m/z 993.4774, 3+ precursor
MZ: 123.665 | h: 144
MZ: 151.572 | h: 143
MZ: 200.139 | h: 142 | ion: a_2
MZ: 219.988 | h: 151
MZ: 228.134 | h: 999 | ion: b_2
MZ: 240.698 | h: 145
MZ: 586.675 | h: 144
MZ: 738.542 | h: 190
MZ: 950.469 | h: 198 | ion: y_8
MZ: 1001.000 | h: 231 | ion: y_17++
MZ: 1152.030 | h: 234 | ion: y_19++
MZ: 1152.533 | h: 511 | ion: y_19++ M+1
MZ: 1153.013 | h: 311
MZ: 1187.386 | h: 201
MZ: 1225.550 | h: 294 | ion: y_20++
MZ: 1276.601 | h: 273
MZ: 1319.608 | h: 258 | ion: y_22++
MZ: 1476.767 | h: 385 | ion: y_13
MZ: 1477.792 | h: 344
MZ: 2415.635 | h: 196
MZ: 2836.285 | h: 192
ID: LNLSTFC(pam)QTYMEPEATKIM(ox)AETLEK (35%)
Neutral mass: 2977.410 Da

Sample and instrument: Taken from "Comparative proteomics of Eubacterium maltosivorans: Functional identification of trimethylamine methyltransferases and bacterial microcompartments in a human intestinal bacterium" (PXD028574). Material from Eubacterium maltosivorans was analysed. Cleavage enzyme: trypsin. Precursors were fragmented using HCD; instrument: Orbitrap Exploris 480.